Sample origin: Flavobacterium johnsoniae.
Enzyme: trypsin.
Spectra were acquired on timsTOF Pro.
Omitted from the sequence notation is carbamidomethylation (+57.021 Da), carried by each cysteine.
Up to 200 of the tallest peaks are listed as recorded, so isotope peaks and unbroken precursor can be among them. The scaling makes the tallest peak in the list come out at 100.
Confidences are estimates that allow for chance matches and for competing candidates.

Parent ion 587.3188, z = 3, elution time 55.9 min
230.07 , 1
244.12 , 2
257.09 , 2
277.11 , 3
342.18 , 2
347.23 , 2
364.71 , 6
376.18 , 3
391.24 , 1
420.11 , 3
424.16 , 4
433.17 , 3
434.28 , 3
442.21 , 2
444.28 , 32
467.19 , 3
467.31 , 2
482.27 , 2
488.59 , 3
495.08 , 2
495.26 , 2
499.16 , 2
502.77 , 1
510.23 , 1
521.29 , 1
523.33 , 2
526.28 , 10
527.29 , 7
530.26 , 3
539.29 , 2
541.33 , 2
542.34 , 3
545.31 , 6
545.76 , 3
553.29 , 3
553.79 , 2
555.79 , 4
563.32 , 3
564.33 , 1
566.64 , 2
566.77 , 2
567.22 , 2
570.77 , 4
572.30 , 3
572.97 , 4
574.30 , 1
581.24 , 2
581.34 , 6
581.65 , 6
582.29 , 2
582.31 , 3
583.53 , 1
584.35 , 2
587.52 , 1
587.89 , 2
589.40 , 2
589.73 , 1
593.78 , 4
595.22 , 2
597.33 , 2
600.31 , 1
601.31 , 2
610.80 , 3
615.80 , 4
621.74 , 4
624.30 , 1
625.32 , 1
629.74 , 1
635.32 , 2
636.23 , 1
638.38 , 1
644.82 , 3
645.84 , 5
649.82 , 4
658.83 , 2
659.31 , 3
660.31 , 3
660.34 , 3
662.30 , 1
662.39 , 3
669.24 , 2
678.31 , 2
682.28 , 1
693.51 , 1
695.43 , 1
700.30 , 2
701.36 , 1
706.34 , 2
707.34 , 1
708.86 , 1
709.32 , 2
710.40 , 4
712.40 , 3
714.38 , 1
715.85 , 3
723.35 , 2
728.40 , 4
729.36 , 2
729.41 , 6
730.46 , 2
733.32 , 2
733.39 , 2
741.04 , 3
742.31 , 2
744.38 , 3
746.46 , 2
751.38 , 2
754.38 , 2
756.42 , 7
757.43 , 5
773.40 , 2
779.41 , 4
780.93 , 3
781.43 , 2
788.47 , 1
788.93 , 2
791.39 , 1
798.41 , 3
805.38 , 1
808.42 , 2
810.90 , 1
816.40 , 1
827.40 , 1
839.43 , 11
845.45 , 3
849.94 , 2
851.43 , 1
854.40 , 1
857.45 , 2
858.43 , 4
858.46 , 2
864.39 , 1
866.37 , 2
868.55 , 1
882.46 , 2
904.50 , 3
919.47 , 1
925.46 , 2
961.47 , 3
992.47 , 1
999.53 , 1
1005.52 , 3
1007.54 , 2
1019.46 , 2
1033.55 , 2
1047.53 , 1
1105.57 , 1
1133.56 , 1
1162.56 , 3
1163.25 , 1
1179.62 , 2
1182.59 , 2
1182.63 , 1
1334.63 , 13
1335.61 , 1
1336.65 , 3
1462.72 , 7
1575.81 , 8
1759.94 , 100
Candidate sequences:
  ALIKDNTFEFHPISK	99%
Intensity explained: 44%
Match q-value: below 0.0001
Species: Flavobacterium johnsoniae
Precursor neutral mass: 1758.935 Da
Order not fixed by the main ion series: A1-L2, I13-K15
Annotation: 347.23 y_3+; 364.71 y_6++; 444.28 y_4+; 502.77 y_8++; 523.33 b_5-H2O+; 541.33 b_5+; 553.29 y_9++; 581.34 y_5+; 601.31 y_10-H2O++; 658.83 b_11++; 659.31 y_11-NH3++; 710.40 y_6-H2O+; 723.35 y_12-NH3++; 728.40 y_6+; 756.42 b_7+; 779.41 y_13-H2O++; 798.41 b_14-H2O++; 839.43 y_7-H2O+; 857.45 y_7+; 858.46 y_7+ iso1; 1105.57 y_9+; 1162.56 b_10-NH3+; 1179.62 b_10+; 1334.63 y_11+; 1462.72 y_12+; 1575.81 y_13+; 1759.94 precursor+